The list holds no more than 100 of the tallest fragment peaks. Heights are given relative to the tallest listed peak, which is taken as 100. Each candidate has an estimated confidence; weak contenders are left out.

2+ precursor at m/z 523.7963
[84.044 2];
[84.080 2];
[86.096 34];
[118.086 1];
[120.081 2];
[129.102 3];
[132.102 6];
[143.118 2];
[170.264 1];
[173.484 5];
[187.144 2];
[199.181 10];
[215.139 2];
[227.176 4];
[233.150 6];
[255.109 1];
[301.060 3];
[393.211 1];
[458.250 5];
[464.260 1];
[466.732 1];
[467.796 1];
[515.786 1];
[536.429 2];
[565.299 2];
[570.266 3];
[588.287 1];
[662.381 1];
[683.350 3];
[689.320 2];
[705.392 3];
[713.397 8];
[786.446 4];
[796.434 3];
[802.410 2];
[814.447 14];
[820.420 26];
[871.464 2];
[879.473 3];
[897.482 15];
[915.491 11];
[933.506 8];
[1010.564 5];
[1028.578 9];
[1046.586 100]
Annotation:
y1 +L	132.102
y2 +T	233.150
y6	705.392
y7 +D	820.420
y8 +I	933.506
b2 +II	227.176
b6	713.397
b7 +T	814.447
b8 +T	915.491
b8++	458.250
y2-H2O	215.139
y7-H2O	802.410
b7-H2O	796.434
b8-H2O	897.482
a2	199.181
a7	786.446
prec	1046.586
L/I immonium	86.096
Assignment: IIDRTNTTL
Confidence: 0.99
Could also be: none found
Formula: C44H79N13O16
Theoretical neutral mass: 1045.5768 Da
Bonds covered: 6 of 8
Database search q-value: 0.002
From protein: Serine/threonine-protein kinase Nek2 (NEK2, P51955)
Position in protein: 74-82
Observed mass: 1045.578 Da

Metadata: The sample was sourced from Homo sapiens. Sample details: run type: fraction series; strain: SK-N-MC expressing HLA-A*02:01; material: cells; health: Ewing sarcoma; treatment: untreated; extract: HLA class I peptides (bb7.2 immunoprecipitation); fraction: 4. Digestion protocol: none (no protease). These spectra were measured on Orbitrap Fusion.